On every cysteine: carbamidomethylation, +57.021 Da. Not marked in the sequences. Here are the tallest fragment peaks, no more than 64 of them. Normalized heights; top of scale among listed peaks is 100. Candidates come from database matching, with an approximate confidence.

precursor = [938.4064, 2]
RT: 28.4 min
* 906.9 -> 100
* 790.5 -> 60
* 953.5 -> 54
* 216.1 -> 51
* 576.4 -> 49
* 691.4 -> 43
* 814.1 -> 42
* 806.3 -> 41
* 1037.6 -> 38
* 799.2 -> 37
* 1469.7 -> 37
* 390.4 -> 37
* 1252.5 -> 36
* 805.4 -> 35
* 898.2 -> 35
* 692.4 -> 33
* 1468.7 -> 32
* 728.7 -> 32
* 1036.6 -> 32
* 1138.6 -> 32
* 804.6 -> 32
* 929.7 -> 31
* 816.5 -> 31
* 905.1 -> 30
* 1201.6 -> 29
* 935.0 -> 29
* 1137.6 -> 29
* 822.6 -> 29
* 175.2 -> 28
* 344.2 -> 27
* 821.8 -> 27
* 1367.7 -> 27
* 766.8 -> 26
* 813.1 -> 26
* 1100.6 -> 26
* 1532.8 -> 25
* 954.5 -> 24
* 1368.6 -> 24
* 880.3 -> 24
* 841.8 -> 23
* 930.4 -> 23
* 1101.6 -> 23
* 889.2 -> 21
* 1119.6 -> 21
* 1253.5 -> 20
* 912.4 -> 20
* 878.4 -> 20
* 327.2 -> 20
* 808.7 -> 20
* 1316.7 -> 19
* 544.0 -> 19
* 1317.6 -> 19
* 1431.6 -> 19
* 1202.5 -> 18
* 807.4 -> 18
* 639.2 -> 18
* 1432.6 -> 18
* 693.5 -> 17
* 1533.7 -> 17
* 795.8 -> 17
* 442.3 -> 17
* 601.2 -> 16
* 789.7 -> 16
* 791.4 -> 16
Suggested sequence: SQQTDDTM[Oxidation]FDDSVSKR - near certain
Theoretical neutral mass: 1874.7952 Da | Precursor mass error: +1.6 ppm | Explained intensity: 35% | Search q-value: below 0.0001
Peaks accounted for: y(1) at 175.2 | b(2) at 216.1 | b(3)-NH3 at 327.2 | b(3) at 344.2 | y(3) at 390.4 | y(5) at 576.4 | y(10)^2 at 601.2 | y(6) at 691.4 | y(13)^2 at 766.8 | y(7) at 806.3 | y(7)+i at 807.4 | precursor-H2O^2 at 929.7 | y(8) at 953.5 | y(8)+i at 954.5 | y(9) at 1100.6 | y(10) at 1201.6 | y(10)+i at 1202.5 | y(11) at 1316.7 | y(11)+i at 1317.6 | y(12) at 1431.6 | y(12)+i at 1432.6 | y(13) at 1532.8 | y(13)+i at 1533.7

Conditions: Organism(s): Arabidopsis thaliana. The study asks how CLE45 peptide signalling through the receptor kinase BAM3 regulates its downstream effector MAKR5 in Arabidopsis vascular development. MAKR5-GFP was immunoprecipitated from wild-type or bam3-2 backgrounds after mock or CLE45 treatment in three experiments (roots, seedlings, VISUAL-assay cotyledons). Interactors and MAKR5 phosphorylation were analysed by LC-MS/MS. Sample details: treatment: CLE45 peptide; material: roots; dose: 20 nM; time: 3 h treatment; extract: anti-GFP immunoprecipitate, gel lane 15-250 kDa. Enzyme used for proteolysis: trypsin. Run on Orbitrap Fusion. Fragments were measured at unit resolution, so match them within 0.5 m/z.